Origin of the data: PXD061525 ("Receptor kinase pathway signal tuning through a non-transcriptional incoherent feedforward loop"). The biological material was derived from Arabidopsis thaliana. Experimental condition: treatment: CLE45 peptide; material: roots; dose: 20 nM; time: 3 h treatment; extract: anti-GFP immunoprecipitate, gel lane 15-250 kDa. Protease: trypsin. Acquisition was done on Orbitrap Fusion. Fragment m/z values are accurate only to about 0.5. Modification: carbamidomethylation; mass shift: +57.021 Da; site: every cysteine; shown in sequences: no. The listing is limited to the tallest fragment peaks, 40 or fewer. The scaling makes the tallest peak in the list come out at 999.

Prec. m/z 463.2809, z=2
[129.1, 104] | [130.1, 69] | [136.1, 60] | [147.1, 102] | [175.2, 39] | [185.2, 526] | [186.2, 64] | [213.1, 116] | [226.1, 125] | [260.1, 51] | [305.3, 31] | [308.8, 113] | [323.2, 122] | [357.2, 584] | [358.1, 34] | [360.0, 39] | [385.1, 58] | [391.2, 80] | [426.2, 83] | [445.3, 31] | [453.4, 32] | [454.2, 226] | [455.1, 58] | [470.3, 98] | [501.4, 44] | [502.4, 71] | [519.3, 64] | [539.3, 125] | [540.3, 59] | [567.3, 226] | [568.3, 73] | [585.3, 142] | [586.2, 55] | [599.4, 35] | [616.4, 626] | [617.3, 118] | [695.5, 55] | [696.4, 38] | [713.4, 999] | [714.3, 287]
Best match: VLPPQMLK (confidence 80%); else VIPPQMLK (confidence 15%)
The I/L forms fit the peaks equally well.
Fragment ions (first sequence): 147.1 (y1); 391.2 (y3); 519.3 (y4); 616.4 (y5); 308.8 (y5(2+)); 713.4 (y6); 357.2 (y6(2+)); 213.1 (b2); 129.1 (y1-H2O); 502.4 (y4-NH3); 695.5 (y6-H2O); 185.2 (a2); 454.2 (p-H2O(2+)); 617.3 (y5+i); 714.3 (y6+i)